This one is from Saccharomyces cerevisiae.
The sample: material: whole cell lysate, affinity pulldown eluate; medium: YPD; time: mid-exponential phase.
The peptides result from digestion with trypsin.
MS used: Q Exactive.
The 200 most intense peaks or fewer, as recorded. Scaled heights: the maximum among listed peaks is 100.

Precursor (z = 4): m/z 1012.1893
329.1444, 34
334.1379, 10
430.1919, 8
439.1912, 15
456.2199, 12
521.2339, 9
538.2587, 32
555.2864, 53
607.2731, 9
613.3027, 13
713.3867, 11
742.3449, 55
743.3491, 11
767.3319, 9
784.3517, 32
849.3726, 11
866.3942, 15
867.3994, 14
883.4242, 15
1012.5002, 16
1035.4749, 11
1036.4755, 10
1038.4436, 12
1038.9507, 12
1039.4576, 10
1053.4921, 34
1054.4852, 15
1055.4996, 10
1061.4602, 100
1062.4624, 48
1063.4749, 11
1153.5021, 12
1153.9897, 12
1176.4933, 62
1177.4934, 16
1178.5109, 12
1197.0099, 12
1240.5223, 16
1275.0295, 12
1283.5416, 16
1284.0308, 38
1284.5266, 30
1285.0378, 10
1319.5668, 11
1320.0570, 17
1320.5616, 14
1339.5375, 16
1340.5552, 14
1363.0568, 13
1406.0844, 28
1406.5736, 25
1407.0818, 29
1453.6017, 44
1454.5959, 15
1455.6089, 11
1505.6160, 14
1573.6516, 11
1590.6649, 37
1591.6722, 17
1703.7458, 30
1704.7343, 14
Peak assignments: y5 = 613.3027; y6 = 742.3449; y9 = 1061.4602; y10 = 1176.4933; y11 = 1339.5375; y12 = 1453.6017; y13 = 1590.6649; y14 = 1703.7458; y23^2+ = 1283.5416; y26^2+ = 1406.0844; y13-NH3 = 1573.6516; y23-NH3^2+ = 1275.0295; b4-H2O = 439.1912; b5-H2O = 538.2587; b7-H2O = 767.3319; b8-H2O = 866.3942; int. DNV = 329.1444; int. NDVT = 430.1919; y6 iso1 = 743.3491; b8-H2O iso1 = 867.3994; y9 iso1 = 1062.4624; y9 iso2 = 1063.4749; y10 iso1 = 1177.4934; y12 iso1 = 1454.5959; y12 iso2 = 1455.6089; y13 iso1 = 1591.6722
Leading candidate: LNDNVNDVTSYSSASSSTENAADLHNYN[Deamidated]GFDEHTEAR (0.90)
Modifications: deamidation on N28
Molecular formula: C166H245N49O70
Precursor mass error: +4.0 ppm
Intensity explained: 54%
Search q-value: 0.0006
Protein match: Multidrug transporter (PDR5, A6ZNZ7)
Residues: 6-42
Taxon: Saccharomyces cerevisiae
Order taken from the database: L1-Y11, S12-A14, S15-D23, G29-D31, H33-R37